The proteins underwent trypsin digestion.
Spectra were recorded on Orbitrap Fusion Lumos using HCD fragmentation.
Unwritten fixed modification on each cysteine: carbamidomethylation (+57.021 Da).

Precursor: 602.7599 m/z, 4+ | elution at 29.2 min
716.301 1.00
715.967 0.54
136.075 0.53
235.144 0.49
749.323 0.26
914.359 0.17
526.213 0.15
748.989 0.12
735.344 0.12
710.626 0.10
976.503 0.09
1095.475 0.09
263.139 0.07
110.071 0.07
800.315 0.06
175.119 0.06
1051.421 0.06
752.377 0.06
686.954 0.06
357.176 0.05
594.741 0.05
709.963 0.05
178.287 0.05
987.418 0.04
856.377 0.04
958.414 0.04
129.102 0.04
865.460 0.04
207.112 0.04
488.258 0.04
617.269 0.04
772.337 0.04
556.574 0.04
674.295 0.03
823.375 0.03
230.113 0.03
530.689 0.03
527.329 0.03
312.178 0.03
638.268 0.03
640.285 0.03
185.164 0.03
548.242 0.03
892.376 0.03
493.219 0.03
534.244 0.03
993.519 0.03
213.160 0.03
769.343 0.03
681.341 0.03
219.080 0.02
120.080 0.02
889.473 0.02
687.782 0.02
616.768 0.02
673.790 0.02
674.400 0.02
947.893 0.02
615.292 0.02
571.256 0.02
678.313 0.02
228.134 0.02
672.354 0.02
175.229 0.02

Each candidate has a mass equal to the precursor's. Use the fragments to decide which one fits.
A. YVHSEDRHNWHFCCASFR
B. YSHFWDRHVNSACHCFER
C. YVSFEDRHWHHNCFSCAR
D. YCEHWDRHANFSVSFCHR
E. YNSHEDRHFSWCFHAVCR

Candidate C.

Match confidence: 0.99
Peak assignments:
- 716.301: y16^3 13C
- 715.967: y16^3
- 136.075: Y immonium
- 235.144: a2
- 749.323: y17^3 13C
- 914.359: y7
- 526.213: y8^2
- 748.989: y17^3
- 263.139: b2
- 110.071: H immonium
- 800.315: y6
- 175.119: y1
- 1051.421: y8
- 686.954: y15^3
- 594.741: y9^2
- 958.414: b14^2
- 556.574: y12^3
- 640.285: y5
- 548.242: int FEDR
- 493.219: y4
- 120.080: F immonium
- 687.782: y10^2
- 947.893: y14-17^2